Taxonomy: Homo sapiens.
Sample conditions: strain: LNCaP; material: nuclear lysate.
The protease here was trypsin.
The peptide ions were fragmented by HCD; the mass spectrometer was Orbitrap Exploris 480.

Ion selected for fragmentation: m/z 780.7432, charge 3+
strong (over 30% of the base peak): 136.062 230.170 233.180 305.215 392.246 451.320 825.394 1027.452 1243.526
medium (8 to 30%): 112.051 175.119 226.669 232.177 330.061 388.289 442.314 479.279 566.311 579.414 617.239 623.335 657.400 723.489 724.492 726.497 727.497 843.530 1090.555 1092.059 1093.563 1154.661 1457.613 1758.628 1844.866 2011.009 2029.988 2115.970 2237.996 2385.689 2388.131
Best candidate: [+304.2071]-SSSGSDSDSEVDK[+304.2071]K[+304.2071]
Confidence in the match: very strong
Other possibilities: -
Modified residues: a TMTpro tag on the N-terminus, a TMTpro tag on K13 and a TMTpro tag on K14
Formula: C78[13C]21H165N19[15N]6O38
Calculated mass: 2339.2274 Da
Precursor mass error: -8.4 ppm
Share of listed intensity explained: 37%
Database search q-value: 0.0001
Organism: Homo sapiens
Measured neutral mass: 2339.208 Da
Specificity: one end was not made by the enzyme
Order not fixed by the main ion series: S5-D6, S7-D8, S9-E10, V11-D12
Ion assignments:
305.215 intact tag
392.246 b1
442.314 y2^2
451.320 y1
479.279 b2
566.311 b3
623.335 b4
657.400 y6^2
825.394 b6
1027.452 b8
1243.526 b10
1457.613 b12